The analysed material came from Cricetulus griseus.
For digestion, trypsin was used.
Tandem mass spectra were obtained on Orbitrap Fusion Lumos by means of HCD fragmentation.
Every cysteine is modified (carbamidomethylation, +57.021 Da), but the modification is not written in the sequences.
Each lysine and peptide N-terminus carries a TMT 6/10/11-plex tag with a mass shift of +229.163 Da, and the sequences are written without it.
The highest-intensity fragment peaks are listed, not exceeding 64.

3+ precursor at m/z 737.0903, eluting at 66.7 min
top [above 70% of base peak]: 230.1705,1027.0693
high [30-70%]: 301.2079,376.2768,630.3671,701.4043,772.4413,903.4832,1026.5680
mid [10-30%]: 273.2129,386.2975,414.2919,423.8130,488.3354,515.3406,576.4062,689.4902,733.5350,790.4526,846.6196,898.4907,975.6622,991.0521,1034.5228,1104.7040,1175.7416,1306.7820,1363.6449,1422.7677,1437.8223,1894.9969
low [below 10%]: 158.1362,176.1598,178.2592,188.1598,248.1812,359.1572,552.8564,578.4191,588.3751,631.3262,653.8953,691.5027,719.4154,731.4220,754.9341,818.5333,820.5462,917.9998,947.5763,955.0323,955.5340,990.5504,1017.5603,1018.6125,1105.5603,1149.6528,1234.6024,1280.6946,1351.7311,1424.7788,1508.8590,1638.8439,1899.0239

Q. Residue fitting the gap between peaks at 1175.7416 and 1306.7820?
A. The gap equals 131.0404 and corresponds to methionine (M), which has a residue mass of 131.0405.

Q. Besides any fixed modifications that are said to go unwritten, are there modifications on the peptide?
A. No, there is none to report.

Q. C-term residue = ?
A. K (lysine).

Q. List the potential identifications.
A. AITDAAMMAEELKK (prob. 0.99)

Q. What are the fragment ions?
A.
| m/z | ion |
|---|---|
| 230.1705 | whole tag |
| 630.3671 | b(4) |
| 772.4413 | b(6) |
| 301.2079 | b(1) |
| 903.4832 | b(7) |
| 701.4043 | b(5) |
| 376.2768 | y(1) |
| 414.2919 | b(2) |
| 1175.7416 | y(6) |
| 273.2129 | a(1) |
| 733.5350 | y(2) |
| 1306.7820 | y(7) |
| 1104.7040 | y(5) |
| 1034.5228 | b(8) |
| 423.8130 | y(3)++ |
| 975.6622 | y(4) |
| 846.6196 | y(3) |
| 790.4526 | y(10)++ |
| 488.3354 | y(4)++ |
| 386.2975 | a(2) |
| 898.4907 | y(12)++ |
| 1363.6449 | b(11) |
| 515.3406 | b(3) |
| 1437.8223 | y(8) |
| 1105.5603 | b(9) |
| 653.8953 | y(7)++ |
| 588.3751 | y(6)++ |
| 1234.6024 | b(10) |
| 719.4154 | y(8)++ |
| 955.5340 | y(13)++ isotope |
| 552.8564 | y(5)++ |
| 359.1572 | internal TDAA |
| 731.4220 | parent-NH3+++ |
| 955.0323 | y(13)++ |
| 754.9341 | y(9)++ |
| 1508.8590 | y(9) |

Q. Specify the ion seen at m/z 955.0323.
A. It is y(13)++ at m/z 955.0323: the last 13 residues (ITDAAMMAEELKK), charge 2+.

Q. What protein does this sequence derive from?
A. Myosin-7B (Myh7b, A0A9J7JUX8), residues 1765 to 1778 (not unique: other genes encoding it, 16).

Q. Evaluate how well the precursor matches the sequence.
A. The calculated m/z equals 737.0895; accordingly, the error equals +1.1 ppm.